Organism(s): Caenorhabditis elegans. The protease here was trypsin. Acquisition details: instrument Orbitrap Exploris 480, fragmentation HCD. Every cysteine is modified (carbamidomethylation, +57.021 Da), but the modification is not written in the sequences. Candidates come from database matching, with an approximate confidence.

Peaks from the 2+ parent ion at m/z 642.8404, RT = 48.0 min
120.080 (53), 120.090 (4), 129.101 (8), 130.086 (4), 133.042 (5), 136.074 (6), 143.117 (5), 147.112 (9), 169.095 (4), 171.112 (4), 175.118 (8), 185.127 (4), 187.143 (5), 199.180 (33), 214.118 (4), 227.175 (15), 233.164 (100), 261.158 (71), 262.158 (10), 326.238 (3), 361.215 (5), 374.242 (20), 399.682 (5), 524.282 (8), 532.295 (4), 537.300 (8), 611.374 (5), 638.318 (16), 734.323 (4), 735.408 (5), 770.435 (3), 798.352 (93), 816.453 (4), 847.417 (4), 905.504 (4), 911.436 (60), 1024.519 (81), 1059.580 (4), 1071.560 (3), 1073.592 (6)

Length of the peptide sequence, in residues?
A total of 10 residues.

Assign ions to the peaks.
175.118  y1+
361.215  y3+
524.282  y4+
638.318  y5+
798.352  y6+
399.682  y6++
911.436  y7+
1024.519  y8+
261.158  b2+
374.242  b3+
233.164  a2+
199.180  IL-CO internal
227.175  IL internal
120.080  immonium F
133.042  immonium C(cam)
136.074  immonium Y

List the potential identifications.
FILICNYVSR, probability 0.99

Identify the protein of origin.
Replication factor C subunit 4 (rfc-4, P53016), residues 151 to 160.